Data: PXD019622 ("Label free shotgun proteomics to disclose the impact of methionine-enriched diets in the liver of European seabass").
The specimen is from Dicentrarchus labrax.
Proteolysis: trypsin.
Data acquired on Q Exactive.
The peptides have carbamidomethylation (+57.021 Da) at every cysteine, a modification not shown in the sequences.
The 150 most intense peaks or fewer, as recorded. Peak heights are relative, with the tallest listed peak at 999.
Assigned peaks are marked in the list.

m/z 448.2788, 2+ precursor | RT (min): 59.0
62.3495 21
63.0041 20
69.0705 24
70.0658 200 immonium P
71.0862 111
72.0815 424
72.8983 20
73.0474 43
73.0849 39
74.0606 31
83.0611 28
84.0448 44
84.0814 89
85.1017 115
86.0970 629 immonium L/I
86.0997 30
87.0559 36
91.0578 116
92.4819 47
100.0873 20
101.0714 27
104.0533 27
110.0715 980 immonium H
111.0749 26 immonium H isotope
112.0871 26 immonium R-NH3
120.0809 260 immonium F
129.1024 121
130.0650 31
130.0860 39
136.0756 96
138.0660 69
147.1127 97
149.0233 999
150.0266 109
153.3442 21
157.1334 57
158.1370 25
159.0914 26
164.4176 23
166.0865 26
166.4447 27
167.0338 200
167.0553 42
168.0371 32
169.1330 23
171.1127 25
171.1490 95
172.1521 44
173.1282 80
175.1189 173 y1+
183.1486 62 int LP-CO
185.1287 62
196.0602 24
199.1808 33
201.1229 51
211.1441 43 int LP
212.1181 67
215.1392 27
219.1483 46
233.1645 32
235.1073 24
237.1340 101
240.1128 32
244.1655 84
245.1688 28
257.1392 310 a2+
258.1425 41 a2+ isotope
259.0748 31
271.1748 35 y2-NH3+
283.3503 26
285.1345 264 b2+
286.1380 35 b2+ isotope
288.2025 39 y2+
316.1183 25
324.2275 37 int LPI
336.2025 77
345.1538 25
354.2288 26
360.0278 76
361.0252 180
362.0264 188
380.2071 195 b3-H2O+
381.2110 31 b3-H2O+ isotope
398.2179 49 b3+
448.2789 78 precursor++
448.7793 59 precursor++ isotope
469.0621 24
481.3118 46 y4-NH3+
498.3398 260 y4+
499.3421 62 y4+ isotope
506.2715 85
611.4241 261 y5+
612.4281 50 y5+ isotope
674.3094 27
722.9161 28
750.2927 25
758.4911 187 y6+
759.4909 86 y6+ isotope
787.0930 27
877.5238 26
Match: HFLPIIR (confidence 95%)
PTMs: none
Bonds covered: 5 of 6
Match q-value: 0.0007
Source protein: carbonyl reductase (NADPH) (cbr1, A0A1L2DSA5)
Location: 122-128
Species: Dicentrarchus labrax
Order taken from the database: P4-I5